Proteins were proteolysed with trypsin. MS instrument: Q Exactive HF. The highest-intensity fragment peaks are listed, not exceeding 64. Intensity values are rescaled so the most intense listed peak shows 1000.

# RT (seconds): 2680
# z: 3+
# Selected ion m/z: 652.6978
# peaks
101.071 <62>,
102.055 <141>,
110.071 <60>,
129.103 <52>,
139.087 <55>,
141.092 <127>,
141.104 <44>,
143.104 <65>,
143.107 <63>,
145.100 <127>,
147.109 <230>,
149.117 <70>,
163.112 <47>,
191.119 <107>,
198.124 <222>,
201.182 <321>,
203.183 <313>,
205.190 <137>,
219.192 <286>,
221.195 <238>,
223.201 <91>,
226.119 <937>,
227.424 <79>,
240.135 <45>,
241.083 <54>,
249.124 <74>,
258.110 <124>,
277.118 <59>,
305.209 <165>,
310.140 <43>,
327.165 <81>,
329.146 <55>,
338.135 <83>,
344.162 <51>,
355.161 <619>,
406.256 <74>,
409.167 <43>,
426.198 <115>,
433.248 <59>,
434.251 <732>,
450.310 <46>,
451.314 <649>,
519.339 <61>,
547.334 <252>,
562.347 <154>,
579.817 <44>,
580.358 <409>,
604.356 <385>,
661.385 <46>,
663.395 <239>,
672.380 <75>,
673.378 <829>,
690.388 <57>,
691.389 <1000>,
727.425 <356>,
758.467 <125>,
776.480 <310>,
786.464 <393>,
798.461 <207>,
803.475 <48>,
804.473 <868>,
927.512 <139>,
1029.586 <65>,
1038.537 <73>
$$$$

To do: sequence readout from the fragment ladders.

Given a precursor m/z of 652.6978 and a charge of 3+, the neutral mass equals 1955.072 Da.

y series read C-terminus first; origin at water plus a proton (19.018):
y1 451.314: +432.296 = K(+304.21)
y2 580.358: +129.044 = E
y3 727.425: +147.067 = F
y4 798.461: +71.036 = A
y5 927.512: +129.051 = E
From the last y ion to the intact peptide (MH+): 1028.57 = an unassigned stretch

b ladder from the N-terminus, baseline proton = 1.007:
b1 434.251: +433.244 = E with the terminal +304.21
b2 547.334: +113.083 = L/I
b3 604.356: +57.022 = G
b4 691.389: +87.033 = S
b5 804.473: +113.084 = L/I
b7 1029.586: +225.113 = a gap (could be P + Q, in either order)

That gives (itraq8)-ELGSL<gap 225.113>EAFEK(itraq8); these steps do not settle the rest. I and L are not distinguished.

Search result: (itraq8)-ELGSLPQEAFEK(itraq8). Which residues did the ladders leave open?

225.113 Da is PQ, whose residues add up to 225.111.
The whole peptide comes to 1955.083 Da, against 1955.072 measured.

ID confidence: 99%
Identified fragments:
mz,ion
101.071,imm(Q)
102.055,imm(E)
198.124,internal-PQ-CO
226.119,internal-PQ
277.118,internal-FE
305.209,cleaved tag
329.146,internal-QEA
355.161,internal-PQE
406.256,a(1)
426.198,internal-PQEA
434.251,b(1)
451.314,y(1)
519.339,a(2)
547.334,b(2)
562.347,y(2)-H2O
580.358,y(2)
604.356,b(3)
663.395,a(4)
673.378,b(4)-H2O
691.389,b(4)
727.425,y(3)
776.480,a(5)
786.464,b(5)-H2O
798.461,y(4)
804.473,b(5)
927.512,y(5)
1029.586,b(7)
1038.537,y(6)-NH3